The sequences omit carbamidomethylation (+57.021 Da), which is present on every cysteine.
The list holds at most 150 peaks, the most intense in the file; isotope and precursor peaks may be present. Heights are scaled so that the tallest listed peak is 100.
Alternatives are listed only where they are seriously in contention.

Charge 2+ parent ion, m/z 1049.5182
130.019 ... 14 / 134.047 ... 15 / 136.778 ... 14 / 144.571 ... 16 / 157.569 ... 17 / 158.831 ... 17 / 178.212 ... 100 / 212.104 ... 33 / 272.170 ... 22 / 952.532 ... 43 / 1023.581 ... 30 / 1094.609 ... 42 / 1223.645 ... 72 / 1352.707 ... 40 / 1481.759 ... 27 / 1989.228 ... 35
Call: FAPNSTEQEAAAYMLSVIR (60%)
Precursor neutral mass: 2097.022 Da
Annotated peaks: 952.53 y8, 1023.58 y9, 1094.61 y10, 1223.65 y11

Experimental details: Organisms in this study: Spodoptera frugiperda and Trichoplusia ni. Recorded for this sample: strain: High Five; material: cells; extract: tryptic peptides, high pH reversed-phase prefractionated; method: MaxQuant Andromeda peak list, HCD FTMS. Proteins were cut into peptides with trypsin. Fragments with a clear isotope pattern were recalculated as singly charged ions.